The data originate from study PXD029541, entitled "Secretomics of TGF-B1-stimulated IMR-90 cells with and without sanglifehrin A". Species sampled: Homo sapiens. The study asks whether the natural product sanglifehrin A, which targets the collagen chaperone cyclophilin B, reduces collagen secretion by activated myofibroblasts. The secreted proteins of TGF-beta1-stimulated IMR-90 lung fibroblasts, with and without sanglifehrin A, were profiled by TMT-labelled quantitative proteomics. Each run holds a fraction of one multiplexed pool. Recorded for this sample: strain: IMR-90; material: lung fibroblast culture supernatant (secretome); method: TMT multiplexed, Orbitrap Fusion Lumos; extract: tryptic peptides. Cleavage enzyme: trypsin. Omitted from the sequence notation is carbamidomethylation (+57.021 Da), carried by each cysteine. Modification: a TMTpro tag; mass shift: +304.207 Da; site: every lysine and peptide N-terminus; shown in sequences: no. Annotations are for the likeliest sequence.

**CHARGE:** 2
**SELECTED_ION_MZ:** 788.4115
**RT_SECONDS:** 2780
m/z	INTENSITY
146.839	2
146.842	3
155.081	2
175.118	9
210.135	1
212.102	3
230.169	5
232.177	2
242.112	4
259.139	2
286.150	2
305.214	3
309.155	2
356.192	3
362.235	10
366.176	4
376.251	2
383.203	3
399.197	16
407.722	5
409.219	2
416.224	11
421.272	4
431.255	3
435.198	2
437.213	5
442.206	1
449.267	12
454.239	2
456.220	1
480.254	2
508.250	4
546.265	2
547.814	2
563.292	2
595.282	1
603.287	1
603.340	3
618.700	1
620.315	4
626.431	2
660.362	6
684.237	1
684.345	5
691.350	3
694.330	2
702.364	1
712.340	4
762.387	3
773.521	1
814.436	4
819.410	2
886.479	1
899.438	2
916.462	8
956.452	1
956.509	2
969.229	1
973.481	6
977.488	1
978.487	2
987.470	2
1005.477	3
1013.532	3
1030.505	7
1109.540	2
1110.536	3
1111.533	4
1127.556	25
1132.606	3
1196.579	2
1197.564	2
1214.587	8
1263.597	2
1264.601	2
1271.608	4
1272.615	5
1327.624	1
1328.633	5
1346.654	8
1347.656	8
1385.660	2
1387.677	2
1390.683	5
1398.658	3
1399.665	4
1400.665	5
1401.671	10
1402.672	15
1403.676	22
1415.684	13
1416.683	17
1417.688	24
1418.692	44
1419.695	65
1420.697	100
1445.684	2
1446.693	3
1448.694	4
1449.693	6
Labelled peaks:
  175.118 y1 +R
  416.224 y4 +P(+15.99)GA
  563.292 y5 +F
  620.315 y6 +G
  691.350 y7 +A
  762.387 y8 +A
  819.410 y9 +G
  916.462 y10 +P
  973.481 y11 +G
  1030.505 y12 +G
  1127.556 y13 +P
  1214.587 y14 +S
  362.235 b1 +G
  449.267 b2 +S
  603.340 b4 +PG
  660.362 b5 +G
  814.436 b7 +PG
  956.509 b9 +AA
  1013.532 b10 +G
  286.150 y3-NH3
  399.197 y4-NH3
  546.265 y5-NH3
  603.287 y6-NH3
  899.438 y10-NH3
  956.452 y11-NH3
  1110.536 y13-NH3
  1196.579 y14-H2O
  1197.564 y14-NH3
  431.255 b2-H2O
  421.272 a2
  212.102 int. PGG
  242.112 int. SPG
  309.155 int. PGGP
  366.176 int. PGGPG
  437.213 int. PGGPGA
  305.214 tag ion
  1111.533 y13-NH3 isotope
Sequence: GSPGGPGAAGFP(+15.99)GAR (75%)